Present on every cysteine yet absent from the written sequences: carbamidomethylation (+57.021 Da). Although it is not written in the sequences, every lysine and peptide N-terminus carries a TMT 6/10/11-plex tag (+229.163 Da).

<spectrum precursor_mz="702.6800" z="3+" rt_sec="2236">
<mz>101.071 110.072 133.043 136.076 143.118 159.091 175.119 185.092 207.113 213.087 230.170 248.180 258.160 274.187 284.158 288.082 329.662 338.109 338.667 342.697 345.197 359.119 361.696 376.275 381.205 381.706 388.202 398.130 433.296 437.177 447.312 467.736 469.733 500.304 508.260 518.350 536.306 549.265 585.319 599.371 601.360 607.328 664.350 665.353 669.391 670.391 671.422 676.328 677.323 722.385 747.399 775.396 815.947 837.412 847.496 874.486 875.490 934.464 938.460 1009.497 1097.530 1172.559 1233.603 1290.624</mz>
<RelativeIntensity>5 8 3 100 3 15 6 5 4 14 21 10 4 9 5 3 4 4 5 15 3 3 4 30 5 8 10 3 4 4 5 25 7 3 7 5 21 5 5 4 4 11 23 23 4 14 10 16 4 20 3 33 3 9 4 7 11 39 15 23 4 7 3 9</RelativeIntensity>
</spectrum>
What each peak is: {"136.076": "immonium Y", "934.464": "y5", "775.396": "b5", "376.275": "y1", "467.736": "y5²⁺", "1009.497": "b7", "230.170": "intact tag", "536.306": "y2", "722.385": "y3", "676.328": "b4", "159.091": "immonium W", "938.460": "b6", "213.087": "int PD", "837.412": "y4", "1172.559": "b8", "101.071": "immonium Q", "549.265": "y6²⁺", "185.092": "int PD-CO", "1097.530": "y6", "361.696": "y3²⁺", "747.399": "a5", "133.043": "immonium C(cam)"}
ID: GQTCVYAYPDWCK - high
Elemental formula: C89[13C]8H142N20[15N]2O26S2
Calculated mass: 2105.0116 Da
Precursor mass error: +3.1 ppm
Taxon: Oceanidesulfovibrio marinus
Neutral mass: 2105.018 Da

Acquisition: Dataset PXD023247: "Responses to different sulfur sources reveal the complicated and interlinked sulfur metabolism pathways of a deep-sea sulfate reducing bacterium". This sample is of Oceanidesulfovibrio marinus origin. Recorded for this sample: run type: fraction series; strain: CS1; material: cells. The proteins were cleaved with trypsin. MS instrument: Q Exactive Plus | fragmentation: HCD.